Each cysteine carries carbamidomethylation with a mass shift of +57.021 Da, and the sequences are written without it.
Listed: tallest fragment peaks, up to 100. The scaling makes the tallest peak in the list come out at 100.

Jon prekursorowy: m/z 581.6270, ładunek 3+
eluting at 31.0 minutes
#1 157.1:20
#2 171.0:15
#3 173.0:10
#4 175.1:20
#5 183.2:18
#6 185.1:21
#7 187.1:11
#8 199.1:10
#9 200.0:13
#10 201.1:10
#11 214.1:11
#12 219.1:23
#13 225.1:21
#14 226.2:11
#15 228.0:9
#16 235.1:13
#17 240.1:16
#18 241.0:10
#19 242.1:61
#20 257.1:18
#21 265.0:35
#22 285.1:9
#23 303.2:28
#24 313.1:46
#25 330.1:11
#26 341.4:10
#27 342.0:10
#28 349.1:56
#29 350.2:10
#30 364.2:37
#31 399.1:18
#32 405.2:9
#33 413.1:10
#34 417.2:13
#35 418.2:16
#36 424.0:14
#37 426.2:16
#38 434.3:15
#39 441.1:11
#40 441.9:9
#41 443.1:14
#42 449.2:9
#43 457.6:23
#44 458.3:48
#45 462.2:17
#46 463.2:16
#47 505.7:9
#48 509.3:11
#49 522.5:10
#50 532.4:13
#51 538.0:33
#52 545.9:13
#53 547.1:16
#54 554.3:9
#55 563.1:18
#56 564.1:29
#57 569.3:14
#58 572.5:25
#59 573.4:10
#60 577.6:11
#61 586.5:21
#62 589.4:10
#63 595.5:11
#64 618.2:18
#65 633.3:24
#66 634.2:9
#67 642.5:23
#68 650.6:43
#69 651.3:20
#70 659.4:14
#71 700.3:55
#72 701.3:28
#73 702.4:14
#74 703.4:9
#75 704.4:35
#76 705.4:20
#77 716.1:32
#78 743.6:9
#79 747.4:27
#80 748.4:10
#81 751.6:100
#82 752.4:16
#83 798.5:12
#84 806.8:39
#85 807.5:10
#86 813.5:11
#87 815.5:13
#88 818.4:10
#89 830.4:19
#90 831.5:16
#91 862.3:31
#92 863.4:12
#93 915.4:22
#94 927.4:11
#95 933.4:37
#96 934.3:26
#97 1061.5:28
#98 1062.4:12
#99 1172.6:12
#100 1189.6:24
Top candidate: NVVLSGGSTMFRDFGR
Chance of being right: 90%
Calculated monoisotopic mass: 1741.8570 Da
Matched intensity: 10%
Bonds covered: 5 of 15
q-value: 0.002
Source protein: Actin-related protein 3B (ACTR3B, Q9P1U1)
Residues: 318-333
Precursor neutral mass: 1741.859 Da
Interpreted peaks: b3 (313.1); y5 (650.6); y13²⁺ (716.1); y1 (175.1); b4 (426.2); y12²⁺ (659.4); b9 (815.5); b2 or y2-H2O (214.1); a3 (285.1)

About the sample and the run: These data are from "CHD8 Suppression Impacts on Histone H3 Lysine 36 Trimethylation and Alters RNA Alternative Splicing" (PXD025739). The biological source of the sample is Homo sapiens. Conditions of this sample: strain: iPSC-derived neural progenitor line GM8330-8; material: nuclear fraction; treatment: CHD8 immunoprecipitation (antibody NB100-60417, N-terminal); extract: co-immunoprecipitate, in-gel trypsin digest. Proteolysis was carried out with trypsin. Instrument: Orbitrap Fusion (fragmentation by HCD). The fragment scans are low resolution (about ±0.5 m/z).